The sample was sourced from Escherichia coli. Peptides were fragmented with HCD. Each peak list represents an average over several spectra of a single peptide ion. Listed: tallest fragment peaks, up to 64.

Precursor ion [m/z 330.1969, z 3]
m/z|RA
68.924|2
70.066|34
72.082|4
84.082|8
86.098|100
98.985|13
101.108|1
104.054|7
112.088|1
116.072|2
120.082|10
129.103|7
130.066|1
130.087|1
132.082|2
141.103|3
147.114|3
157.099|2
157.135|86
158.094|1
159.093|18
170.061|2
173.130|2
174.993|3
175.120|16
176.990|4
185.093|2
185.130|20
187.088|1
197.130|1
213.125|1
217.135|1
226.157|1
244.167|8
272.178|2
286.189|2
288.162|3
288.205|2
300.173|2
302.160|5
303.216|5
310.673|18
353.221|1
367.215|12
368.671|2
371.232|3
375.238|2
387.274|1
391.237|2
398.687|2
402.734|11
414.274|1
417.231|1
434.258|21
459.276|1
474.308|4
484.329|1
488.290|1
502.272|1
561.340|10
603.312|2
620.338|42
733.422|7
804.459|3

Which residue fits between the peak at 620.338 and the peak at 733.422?
Taking the difference yields 113.084, in agreement with leucine or isoleucine (L/I), residue mass 113.084.

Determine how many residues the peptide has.
Its length is 8 residues.

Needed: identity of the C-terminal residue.
Arginine (R)

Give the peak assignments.
175.120,y1
303.216,y2
434.258,y3
620.338,y4
310.673,y4++
733.422,y5
367.215,y5++
804.459,y6
402.734,y6++
459.276,y7++
185.130,b2
158.094,y1-NH3
286.189,y2-NH3
417.231,y3-NH3
603.312,y4-NH3
302.160,y4-NH3++
157.135,a2
272.178,int. LW-CO
300.173,int. LW
84.082,immonium K-NH3
86.098,immonium L/I
101.108,immonium K
104.054,immonium M
112.088,immonium R-NH3
159.093,immonium W

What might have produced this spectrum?
ALALWMKR
Confidence: 99%
Not ruled out: none

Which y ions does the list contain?
y1, y2, y3, y4, y5, y6 and y7.

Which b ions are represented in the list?
b2.

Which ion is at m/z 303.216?
The identity of the m/z 303.216 peak is y2: the last 2 residues (KR), charge 1+.

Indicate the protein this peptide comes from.
Uncharacterized Nudix hydrolase YfcD (yfcD, P65556), residues 160 to 167.